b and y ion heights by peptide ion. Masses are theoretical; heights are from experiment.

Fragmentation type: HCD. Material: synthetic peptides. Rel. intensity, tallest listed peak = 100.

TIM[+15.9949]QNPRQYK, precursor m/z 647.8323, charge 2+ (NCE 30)
147.113 22 y1
215.139 45 b2
310.176 11 y2
362.174 19 b3
540.766 100 y8++
597.308 20 y9++
691.389 65 y5
805.432 32 y6
933.490 52 y7
1080.526 43 y8

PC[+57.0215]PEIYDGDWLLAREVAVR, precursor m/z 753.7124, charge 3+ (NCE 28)
175.119 3 y1
258.091 48 b2
444.293 1 y4
484.186 1 b4
597.270 4 b5
606.864 7 y10++
692.888 11 y12++
750.402 3 y13++
831.934 9 y14++
888.476 9 y15++
952.997 4 y16++
1001.523 100 y17++
1081.539 3 y18++

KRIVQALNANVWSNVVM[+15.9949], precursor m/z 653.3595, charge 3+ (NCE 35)
166.053 100 y1
265.122 27 y2
285.203 1 b2
348.729 2 b6++
405.271 1 b7++
462.293 1 b8++
478.233 1 y4
497.356 1 b4
497.811 2 b9++
554.833 9 b10++
604.367 13 b11++
625.414 2 b5
696.452 3 b6
697.407 4 b12++
740.923 4 b13++
797.944 8 b14++
809.536 3 b7
847.478 6 b15++
897.013 1 b16++
923.578 2 b8
994.616 1 b9
1108.659 2 b10
1207.727 3 b11